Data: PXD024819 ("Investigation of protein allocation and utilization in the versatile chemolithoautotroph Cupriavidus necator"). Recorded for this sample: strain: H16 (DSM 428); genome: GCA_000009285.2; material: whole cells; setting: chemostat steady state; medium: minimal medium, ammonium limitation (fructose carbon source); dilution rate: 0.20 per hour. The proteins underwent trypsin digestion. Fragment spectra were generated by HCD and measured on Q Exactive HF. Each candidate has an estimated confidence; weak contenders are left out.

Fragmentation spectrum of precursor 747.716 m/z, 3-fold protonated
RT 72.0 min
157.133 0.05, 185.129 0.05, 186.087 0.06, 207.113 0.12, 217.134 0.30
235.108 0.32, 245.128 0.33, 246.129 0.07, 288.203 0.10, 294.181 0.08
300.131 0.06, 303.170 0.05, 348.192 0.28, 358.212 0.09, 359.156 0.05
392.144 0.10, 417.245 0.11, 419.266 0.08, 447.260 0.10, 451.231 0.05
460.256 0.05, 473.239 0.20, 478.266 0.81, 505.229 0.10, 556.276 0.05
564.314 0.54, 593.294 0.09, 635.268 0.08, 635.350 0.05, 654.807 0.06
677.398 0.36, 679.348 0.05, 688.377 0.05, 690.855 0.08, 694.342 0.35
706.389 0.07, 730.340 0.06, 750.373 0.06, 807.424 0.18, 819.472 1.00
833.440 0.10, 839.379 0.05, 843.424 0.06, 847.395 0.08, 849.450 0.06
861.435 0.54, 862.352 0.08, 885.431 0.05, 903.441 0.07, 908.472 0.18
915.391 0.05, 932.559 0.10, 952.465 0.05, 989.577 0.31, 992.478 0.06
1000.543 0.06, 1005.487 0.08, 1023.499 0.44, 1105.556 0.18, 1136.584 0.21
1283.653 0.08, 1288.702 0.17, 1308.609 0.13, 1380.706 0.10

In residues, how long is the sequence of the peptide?
19 residues.

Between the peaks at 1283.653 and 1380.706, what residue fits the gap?
The gap equals 97.053 and corresponds to proline (P), which has a residue mass of 97.053.

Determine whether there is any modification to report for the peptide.
No modification to report.

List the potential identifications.
1. DKDEFLIPFIDTLTDPSFK (confident)

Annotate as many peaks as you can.
478.266 y4; 861.435 b7; 1023.499 y9; 694.342 y6; 1136.584 y10; 473.239 int PFID; 1105.556 b9; 807.424 y7; 908.472 y8; 833.440 a7; 1380.706 y12; 505.229 int DEFL; 392.144 int DEF; 358.212 int IPF; 593.294 y5; 294.181 y2; 1283.653 y11; 635.268 b5; 690.855 y12++; 1005.487 y9-H2O; 843.424 b7-H2O; 730.340 b6-H2O; 460.256 y4-H2O; 359.156 b3

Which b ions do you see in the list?
b3, b5, b7 and b9.

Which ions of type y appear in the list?
y2, y4, y5, y6, y7, y8, y9, y10, y11 and y12.

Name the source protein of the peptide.
Ribonucleoside-diphosphate reductase subunit beta (nrdB, Q0K6R2), residues 200 to 218.